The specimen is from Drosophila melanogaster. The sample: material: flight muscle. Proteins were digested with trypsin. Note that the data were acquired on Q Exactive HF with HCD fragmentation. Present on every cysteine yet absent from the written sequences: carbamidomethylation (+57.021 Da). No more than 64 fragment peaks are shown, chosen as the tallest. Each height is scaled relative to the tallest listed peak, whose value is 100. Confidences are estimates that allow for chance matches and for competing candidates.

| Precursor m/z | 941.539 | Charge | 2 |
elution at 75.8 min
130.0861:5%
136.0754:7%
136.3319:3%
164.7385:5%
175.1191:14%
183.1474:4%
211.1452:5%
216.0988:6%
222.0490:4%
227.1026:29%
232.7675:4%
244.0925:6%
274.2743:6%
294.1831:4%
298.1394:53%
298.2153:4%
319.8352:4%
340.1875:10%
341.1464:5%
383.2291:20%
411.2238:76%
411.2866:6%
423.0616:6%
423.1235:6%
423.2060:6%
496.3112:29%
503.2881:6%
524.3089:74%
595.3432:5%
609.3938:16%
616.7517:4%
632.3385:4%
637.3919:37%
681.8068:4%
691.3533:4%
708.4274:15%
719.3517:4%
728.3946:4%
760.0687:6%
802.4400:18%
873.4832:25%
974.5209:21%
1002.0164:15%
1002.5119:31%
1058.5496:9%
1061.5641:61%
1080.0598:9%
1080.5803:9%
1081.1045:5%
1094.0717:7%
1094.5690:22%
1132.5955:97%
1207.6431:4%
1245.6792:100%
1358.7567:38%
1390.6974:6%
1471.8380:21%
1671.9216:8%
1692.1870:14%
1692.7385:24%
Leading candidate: IPEALIIASTAGIETLNR, 99%
Modified residues: none
Chemical formula: C83H144N22O27
Calculated monoisotopic mass: 1881.0571 Da
Cleavages seen: 13 of 17
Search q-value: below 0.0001
Source protein: Protein transport protein Sec31A (Sec31, A0A0B4LEZ1)
Position in protein: 587-604
Species: Drosophila melanogaster
Peak labels:
130.0861:5% [?]
136.0754:7% [?]
136.3319:3% [?]
164.7385:5% [?]
175.1191:14% [y1]
183.1474:4% [a2]
211.1452:5% [b2]
216.0988:6% [?]
222.0490:4% [?]
227.1026:29% [internal-PE]
232.7675:4% [?]
244.0925:6% [?]
274.2743:6% [?]
294.1831:4% [?]
298.1394:53% [internal-PEA]
298.2153:4% [?]
319.8352:4% [?]
340.1875:10% [b3]
341.1464:5% [?]
383.2291:20% [a4]
411.2238:76% [b4]
411.2866:6% [?]
423.0616:6% [?]
423.1235:6% [?]
423.2060:6% [?]
496.3112:29% [a5]
503.2881:6% [y4]
524.3089:74% [b5]
595.3432:5% [?]
609.3938:16% [a6]
616.7517:4% [?]
632.3385:4% [y5]
637.3919:37% [b6]
681.8068:4% [?]
691.3533:4% [?]
708.4274:15% [?]
719.3517:4% [?]
728.3946:4% [y6-NH3]
760.0687:6% [?]
802.4400:18% [y7]
873.4832:25% [y8]
974.5209:21% [y9]
1002.0164:15% [?]
1002.5119:31% [?]
1058.5496:9% [?]
1061.5641:61% [y10]
1080.0598:9% [?]
1080.5803:9% [?]
1081.1045:5% [?]
1094.0717:7% [?]
1094.5690:22% [?]
1132.5955:97% [y11]
1207.6431:4% [?]
1245.6792:100% [y12]
1358.7567:38% [y13]
1390.6974:6% [?]
1471.8380:21% [y14]
1671.9216:8% [y16]
1692.1870:14% [?]
1692.7385:24% [?]